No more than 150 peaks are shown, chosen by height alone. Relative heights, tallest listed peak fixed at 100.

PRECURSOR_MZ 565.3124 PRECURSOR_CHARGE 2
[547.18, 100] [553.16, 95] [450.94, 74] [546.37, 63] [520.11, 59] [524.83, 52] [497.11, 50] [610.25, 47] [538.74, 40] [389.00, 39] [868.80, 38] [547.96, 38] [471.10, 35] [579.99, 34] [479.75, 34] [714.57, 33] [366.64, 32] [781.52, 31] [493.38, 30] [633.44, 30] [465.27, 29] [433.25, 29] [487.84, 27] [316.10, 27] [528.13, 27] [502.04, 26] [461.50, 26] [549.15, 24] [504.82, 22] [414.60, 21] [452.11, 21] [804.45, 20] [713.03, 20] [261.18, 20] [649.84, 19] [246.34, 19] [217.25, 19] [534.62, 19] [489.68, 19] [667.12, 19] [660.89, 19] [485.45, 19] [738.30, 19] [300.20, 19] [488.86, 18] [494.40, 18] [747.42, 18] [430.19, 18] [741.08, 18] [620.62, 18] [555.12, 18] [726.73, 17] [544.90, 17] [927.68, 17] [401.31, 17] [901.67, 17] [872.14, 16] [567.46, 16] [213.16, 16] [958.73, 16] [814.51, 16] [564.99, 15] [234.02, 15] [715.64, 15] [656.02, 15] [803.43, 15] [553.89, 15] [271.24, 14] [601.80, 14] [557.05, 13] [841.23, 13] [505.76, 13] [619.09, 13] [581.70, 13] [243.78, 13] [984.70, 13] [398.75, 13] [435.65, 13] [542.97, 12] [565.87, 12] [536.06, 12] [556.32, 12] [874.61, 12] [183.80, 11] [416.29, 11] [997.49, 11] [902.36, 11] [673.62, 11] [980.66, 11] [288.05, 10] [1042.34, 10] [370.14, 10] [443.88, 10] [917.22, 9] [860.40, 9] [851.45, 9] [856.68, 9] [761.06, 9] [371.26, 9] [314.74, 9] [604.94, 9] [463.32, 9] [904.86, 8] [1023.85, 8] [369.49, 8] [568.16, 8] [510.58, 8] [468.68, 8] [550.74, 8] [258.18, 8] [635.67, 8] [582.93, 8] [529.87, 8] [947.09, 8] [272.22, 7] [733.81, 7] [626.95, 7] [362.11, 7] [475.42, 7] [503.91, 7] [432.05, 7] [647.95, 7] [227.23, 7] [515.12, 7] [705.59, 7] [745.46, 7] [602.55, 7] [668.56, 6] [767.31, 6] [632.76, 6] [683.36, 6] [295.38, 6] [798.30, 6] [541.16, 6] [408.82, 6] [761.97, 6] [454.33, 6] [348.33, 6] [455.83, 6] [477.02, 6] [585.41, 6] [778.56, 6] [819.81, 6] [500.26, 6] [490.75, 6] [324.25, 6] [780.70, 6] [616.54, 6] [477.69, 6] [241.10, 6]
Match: LAALQLMQQN, probability 75%
Measured neutral mass: 1128.610 Da
Peak assignments: y2 (261.18), y3 (389.00), b5 (497.11), y4-H2O (502.04), y4 (520.11), b6 (610.25), y6 (761.06), b8-H2O (851.45), b9 (997.49)

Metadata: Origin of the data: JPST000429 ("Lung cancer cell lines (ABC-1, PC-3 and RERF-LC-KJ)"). Biological source: Homo sapiens. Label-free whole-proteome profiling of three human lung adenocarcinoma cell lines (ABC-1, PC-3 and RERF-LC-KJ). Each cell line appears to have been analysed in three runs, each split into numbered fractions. Conditions of this sample: strain: RERF-LC-KJ; material: cells; health: lung adenocarcinoma. Digestion enzyme: trypsin. The instrument in this experiment was LTQ Orbitrap; ions were fragmented by CID. MS2 resolution: low (0.5 m/z tolerance).